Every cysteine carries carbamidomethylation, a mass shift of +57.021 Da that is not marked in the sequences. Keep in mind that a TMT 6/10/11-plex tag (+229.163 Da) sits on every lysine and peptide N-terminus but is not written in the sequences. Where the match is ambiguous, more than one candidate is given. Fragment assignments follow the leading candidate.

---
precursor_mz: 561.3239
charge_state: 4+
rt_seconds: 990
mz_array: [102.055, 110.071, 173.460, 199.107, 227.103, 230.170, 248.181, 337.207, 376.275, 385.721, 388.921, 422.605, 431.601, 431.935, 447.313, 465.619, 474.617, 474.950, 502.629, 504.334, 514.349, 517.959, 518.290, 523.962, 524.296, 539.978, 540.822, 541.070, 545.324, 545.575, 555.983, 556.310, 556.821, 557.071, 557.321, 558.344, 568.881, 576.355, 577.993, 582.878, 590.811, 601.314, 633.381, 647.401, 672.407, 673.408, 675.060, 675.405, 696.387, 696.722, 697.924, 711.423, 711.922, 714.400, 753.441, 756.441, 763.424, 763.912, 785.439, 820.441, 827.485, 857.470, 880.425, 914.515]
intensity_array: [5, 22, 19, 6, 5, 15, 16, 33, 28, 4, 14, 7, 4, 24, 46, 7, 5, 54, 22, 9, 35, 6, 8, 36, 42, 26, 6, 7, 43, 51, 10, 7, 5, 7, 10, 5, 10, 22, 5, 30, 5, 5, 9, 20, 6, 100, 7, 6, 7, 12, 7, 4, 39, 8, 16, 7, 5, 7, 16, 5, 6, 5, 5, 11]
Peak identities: immonium E = 102.055 | immonium H = 110.071 | internal-PE-CO = 199.107 | internal-PE = 227.103 | intact tag = 230.170 | y4^2 = 337.207 | y1 = 376.275 | b6^3 = 388.921 | b7^3 = 431.935 | y2 = 447.313 | b8^3 = 474.950 | b5^2 = 514.349 | b9^3 = 523.962 | b9^3 isotope = 524.296 | parent-CH4SO^4 = 545.324 | parent-CH4SO^4 isotope = 545.575 | b10^3 = 556.310 | parent-H2O^4 = 556.821 | parent-NH3^4 = 557.071 | parent-NH3^4 isotope = 557.321 | y3-H2O = 558.344 | y3 = 576.355 | b6^2 = 582.878 | b7^2 = 647.401 | y4 = 673.408 | b8^2 = 711.922 | y5-CH4SO = 756.441 | b9^2 = 785.439 | y5 = 820.441
Match: IVKVEHEEM(+15.99)PEAK (confident, 99%)
Molecular formula: C91[13C]12H171N20[15N]3O29S; Calculated mass: 2241.2647 Da; Mass error: +0.8 ppm; Explained intensity: 71%; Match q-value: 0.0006; Protein: Protein Njmu-R1 (C17orf75, Q9HAS0); Position in protein: 366-378; Protein's organism: Homo sapiens; Neutral mass: 2241.266 Da

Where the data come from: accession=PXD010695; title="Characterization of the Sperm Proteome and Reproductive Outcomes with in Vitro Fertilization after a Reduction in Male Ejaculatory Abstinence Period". The sample analysed here came from Homo sapiens. Sample details: material: sperm from semen; clinical group: normal. Digestion protease: trypsin. Note that the data were acquired on Orbitrap Fusion with HCD fragmentation.